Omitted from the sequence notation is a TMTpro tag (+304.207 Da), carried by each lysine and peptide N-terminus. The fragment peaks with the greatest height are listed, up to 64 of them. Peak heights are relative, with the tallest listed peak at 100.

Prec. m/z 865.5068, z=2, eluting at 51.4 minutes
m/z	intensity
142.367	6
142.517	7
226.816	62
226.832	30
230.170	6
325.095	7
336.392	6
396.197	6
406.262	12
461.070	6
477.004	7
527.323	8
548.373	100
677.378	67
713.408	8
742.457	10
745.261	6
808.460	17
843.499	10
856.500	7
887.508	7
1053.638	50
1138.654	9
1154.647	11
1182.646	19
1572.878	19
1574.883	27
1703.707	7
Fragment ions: y2 +PK = 548.373; y4 +GH = 742.457; y5 +T = 843.499; y7 +PL = 1053.638; y7²⁺ = 527.323; b1 +T = 406.262; b4 +VGD = 677.378; b6 +PL = 887.508; b9 +TGH = 1182.646; a9 = 1154.647; precursor-H2O²⁺ = 856.500
Candidate sequences:
- TVGDPLTGHPK (confidence 99%)
Precursor error: -1.7 ppm

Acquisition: Peptides were produced with trypsin as the protease. The instrument was Orbitrap Fusion Lumos.